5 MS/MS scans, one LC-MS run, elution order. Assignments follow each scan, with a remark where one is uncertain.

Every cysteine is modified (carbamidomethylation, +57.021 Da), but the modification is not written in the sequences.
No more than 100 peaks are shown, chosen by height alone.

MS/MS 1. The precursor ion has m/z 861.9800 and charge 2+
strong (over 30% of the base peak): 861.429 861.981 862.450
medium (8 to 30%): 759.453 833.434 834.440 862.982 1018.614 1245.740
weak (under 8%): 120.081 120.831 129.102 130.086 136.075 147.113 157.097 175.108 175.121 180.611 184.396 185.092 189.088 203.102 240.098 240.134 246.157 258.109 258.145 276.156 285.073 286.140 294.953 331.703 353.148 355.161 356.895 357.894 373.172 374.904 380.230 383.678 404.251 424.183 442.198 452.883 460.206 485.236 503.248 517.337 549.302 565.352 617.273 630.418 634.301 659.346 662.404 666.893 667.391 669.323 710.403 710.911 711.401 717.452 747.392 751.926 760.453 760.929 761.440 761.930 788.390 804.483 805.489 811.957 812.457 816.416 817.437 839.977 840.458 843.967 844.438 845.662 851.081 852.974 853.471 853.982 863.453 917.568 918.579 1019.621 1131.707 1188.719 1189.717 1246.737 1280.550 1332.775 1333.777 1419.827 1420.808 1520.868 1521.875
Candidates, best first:
- TTTSSGGLTISSLLKEK (confidence 99%)
Ions assigned: y1 147.11, y2 276.16, y3 404.25, y4 517.34, y5 630.42, y6 717.45, y7 804.48, y8 917.57, y9 1018.61, y10 1131.71, y11 1188.72, y12 1245.74, y13 1332.78, y13^2 666.89, y14^2 710.40, y15 1520.87, y15^2 760.93, b2 203.10, y1-H2O 129.10, y1-NH3 130.09, y2-H2O 258.15, y15-H2O^2 751.93, b2-H2O 185.09, b3-H2O 286.14, b4-H2O 373.17, b5-H2O 460.21, a2 175.11, precursor-H2O^2 852.97, precursor^2 861.98, int. TS 189.09, y13^2+i 667.39, y14^2+i 710.91, y7+i 805.49, precursor-H2O^2+i 853.47, y8+i 918.58, y9+i 1019.62, y11+i 1189.72, y12+i 1246.74, y13+i 1333.78, y15+i 1521.88

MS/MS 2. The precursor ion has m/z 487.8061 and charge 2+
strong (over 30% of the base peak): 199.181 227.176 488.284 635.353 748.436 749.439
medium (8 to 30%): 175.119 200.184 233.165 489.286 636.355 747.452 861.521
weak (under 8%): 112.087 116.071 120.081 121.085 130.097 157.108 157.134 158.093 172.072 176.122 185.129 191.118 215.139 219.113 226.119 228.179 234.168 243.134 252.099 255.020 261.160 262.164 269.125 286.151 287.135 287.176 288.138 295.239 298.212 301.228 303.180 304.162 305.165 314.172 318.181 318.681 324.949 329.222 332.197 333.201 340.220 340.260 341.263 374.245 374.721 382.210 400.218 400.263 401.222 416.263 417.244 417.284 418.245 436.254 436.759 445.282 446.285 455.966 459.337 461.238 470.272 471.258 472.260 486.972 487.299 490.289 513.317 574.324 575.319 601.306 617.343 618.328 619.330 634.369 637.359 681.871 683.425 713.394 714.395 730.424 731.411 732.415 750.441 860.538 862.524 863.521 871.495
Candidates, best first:
- LLLFAIQ(deam)R (confidence 99%)
Ions assigned: y1 175.12, y2 304.16, y3 417.24, y5 635.35, y5^2 318.18, y6 748.44, y6^2 374.72, y7 861.52, b2 227.18, b3 340.26, y1-H2O 157.11, y1-NH3 158.09, y2-H2O 286.15, y2-NH3 287.14, y3-NH3 400.22, y4-H2O 470.27, y4-NH3 471.26, y5-NH3 618.33, y6-NH3 731.41, a2 199.18, int. AI-CO 157.13, int. AI 185.13, int. FA-CO 191.12, int. IQ(deam)-CO 215.14, int. FA 219.11, int. LF-CO 233.17, int. IQ(deam) 243.13, int. LF 261.16, int. AIQ(deam) 314.17, int. LFA 332.20, int. LLF 374.25, int. LLFA 445.28, int. FAIQ(deam) 461.24, Imm-R-NH3 112.09, Imm-F 120.08, Imm-F+i 121.09, y1+i 176.12, a2+i 200.18, b2+i 228.18, int. LF-CO+i 234.17, int. LF+i 262.16, y2-NH3+i 288.14, y2+i 305.17, y5^2+i 318.68, int. LFA+i 333.20, b3+i 341.26, y3-NH3+i 401.22, y3+i 418.25, int. LLFA+i 446.29, y4-NH3+i 472.26, y5-NH3+i 619.33, y5+i 636.36, y5+2i 637.36, y6-NH3+i 732.42, y6+i 749.44, y6+2i 750.44, y7+i 862.52, y7+2i 863.52

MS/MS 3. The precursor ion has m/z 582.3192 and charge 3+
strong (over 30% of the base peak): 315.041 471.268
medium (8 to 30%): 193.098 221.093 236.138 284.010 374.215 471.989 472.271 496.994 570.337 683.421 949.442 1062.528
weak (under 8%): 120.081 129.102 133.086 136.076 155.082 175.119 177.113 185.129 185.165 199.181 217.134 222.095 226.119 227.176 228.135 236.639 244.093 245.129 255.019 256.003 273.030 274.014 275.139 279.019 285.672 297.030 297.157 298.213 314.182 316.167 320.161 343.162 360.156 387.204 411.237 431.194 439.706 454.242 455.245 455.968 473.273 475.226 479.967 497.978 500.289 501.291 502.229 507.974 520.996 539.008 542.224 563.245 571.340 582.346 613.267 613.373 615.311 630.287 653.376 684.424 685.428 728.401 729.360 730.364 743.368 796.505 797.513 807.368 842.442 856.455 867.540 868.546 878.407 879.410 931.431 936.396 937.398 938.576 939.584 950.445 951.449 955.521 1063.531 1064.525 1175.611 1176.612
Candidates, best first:
- GYVQDPFAALLVPGAAR (confidence 99%)
Ions assigned: y1 175.12, y4 374.22, y5 471.27, y5^2 236.14, y6 570.34, y6^2 285.67, y7 683.42, y8 796.51, y9 867.54, y10 938.58, b2 221.09, b3 320.16, b5 563.25, b7 807.37, b8 878.41, b9 949.44, b10 1062.53, b11 1175.61, y5-NH3 454.24, b4-NH3 431.19, b9-H2O 931.43, a2 193.10, int. PG 155.08, int. AL 185.13, int. LL-CO 199.18, int. PF-CO 217.13, int. PGA 226.12, int. LL 227.18, int. VQ 228.14, int. QD 244.09, int. PF 245.13, int. PGAA 297.16, int. ALL 298.21, int. PFA 316.17, int. VQD 343.16, int. DPF 360.16, int. PFAA 387.20, int. PFAAL 500.29, int. PFAALL 613.37, Imm-F 120.08, Imm-Y 136.08, b2+i 222.10, y5^2+i 236.64, y5-NH3+i 455.25, y5+i 472.27, y5+2i 473.27, int. PFAAL+i 501.29, y6+i 571.34, y7+i 684.42, y7+2i 685.43, y8+i 797.51, y9+i 868.55, b8+i 879.41, y10+i 939.58, b9+i 950.45, b9+2i 951.45, b10+i 1063.53, b10+2i 1064.53, b11+i 1176.61

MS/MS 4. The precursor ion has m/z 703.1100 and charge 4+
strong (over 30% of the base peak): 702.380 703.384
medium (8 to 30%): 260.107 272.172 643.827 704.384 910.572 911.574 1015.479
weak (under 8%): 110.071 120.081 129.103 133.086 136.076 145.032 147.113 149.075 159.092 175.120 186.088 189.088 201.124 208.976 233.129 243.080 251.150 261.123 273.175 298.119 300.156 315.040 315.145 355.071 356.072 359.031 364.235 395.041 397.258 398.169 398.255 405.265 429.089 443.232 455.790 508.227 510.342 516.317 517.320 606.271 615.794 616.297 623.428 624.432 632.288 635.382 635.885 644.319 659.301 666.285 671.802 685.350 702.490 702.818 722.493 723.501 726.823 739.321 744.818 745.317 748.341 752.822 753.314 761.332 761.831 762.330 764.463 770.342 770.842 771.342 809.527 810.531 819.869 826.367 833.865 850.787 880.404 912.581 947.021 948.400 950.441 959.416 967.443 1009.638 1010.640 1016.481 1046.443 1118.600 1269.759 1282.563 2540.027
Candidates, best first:
- MQWQNVEHVGDQSPYVTSVILHIK at M+1 (confidence 85%)
- MQWQN(deam)VEHVGDQSPYVTSVILHIK (confidence 5%)
The extra dalton could be deamidation or an isotope peak.
Ions assigned, assuming the first: y1 147.11, y3 397.26, y4 510.34, y5 623.43, y6 722.49, y7 809.53, y7^2 405.27, y8 910.57, y8^2 455.79, y9 1009.64, y11 1269.76, y11^2 635.38, y17^2 947.02, b2 260.11, b12^2 726.82, b13^2 770.34, y1-H2O 129.10, b2-NH3 243.08, b13-H2O^2 761.33, int. ILH 364.24, Imm-H 110.07, Imm-Y 136.08, Imm-W 159.09, y5+i 624.43, y11^2+i 635.89, y6+i 723.50, b13-H2O^2+i 761.83, b13-H2O^2+2i 762.33, b13^2+i 770.84, b13^2+2i 771.34, y7+i 810.53, y8+i 911.57, y8+2i 912.58, y9+i 1010.64

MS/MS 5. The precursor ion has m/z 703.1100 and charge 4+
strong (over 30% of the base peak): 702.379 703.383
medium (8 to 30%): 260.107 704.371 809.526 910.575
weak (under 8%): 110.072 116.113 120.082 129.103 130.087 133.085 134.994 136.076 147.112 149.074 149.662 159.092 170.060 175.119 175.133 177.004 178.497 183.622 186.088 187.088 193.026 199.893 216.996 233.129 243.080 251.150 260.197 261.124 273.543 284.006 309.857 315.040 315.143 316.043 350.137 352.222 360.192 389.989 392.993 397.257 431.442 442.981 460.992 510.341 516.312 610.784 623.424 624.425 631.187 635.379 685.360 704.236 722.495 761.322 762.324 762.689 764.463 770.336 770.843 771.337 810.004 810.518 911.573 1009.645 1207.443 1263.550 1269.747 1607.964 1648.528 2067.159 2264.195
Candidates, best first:
- MQWQNVEHVGDQSPYVTSVILHIK at M+1 (confidence 80%)
- MQWQN(deam)VEHVGDQSPYVTSVILHIK (confidence 5%)
Ions assigned, assuming the first: y1 147.11, y2 260.20, y3 397.26, y4 510.34, y5 623.42, y6 722.50, y7 809.53, y8 910.58, y9 1009.65, y11 1269.75, y11^2 635.38, b2 260.11, b13^2 770.34, y1-H2O 129.10, y1-NH3 130.09, b2-NH3 243.08, int. PY-CO 233.13, int. LH 251.15, int. PY 261.12, int. QW 315.14, int. PYV 360.19, Imm-H 110.07, Imm-Y 136.08, Imm-W 159.09, y5+i 624.43, b13^2+i 770.84, y8+i 911.57

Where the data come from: Origin (species): Homo sapiens. Proteins were digested with trypsin. Note that fragmentation was by HCD.